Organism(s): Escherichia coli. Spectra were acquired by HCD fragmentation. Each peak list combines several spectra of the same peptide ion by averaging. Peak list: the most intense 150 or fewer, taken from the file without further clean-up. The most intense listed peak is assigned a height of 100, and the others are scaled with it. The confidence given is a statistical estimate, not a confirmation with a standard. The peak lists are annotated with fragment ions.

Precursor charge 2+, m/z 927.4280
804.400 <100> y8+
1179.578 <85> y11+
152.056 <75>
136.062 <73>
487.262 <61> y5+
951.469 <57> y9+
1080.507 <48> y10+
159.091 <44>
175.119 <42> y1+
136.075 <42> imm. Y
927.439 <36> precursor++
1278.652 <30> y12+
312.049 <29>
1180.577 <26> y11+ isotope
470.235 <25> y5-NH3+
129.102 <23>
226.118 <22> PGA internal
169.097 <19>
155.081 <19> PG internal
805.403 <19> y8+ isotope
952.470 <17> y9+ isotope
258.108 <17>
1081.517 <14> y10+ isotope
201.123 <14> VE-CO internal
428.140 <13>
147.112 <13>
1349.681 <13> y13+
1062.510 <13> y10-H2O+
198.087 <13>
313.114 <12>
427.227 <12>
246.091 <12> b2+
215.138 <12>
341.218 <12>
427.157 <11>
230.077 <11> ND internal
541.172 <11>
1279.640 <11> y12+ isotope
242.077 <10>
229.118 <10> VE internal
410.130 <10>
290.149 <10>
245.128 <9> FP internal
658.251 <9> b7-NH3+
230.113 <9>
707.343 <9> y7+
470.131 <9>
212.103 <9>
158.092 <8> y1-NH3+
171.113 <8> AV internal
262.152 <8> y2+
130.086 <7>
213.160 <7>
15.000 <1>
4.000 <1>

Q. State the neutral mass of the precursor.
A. 1852.841 Da, where the mass equals 2 times (m/z − 1.00728).

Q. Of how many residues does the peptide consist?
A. Its length is 18 residues.

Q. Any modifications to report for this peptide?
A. Negative.

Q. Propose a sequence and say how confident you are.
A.
- MNDGSAVVEFPGYPGASR	99%

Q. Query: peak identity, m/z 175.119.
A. What appears at m/z 175.119 is y1+, namely the last residue (R), charge 1+.

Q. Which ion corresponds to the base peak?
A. For m/z 804.400, the assignment is y8+: the last 8 residues (PGYPGASR), charge 1+.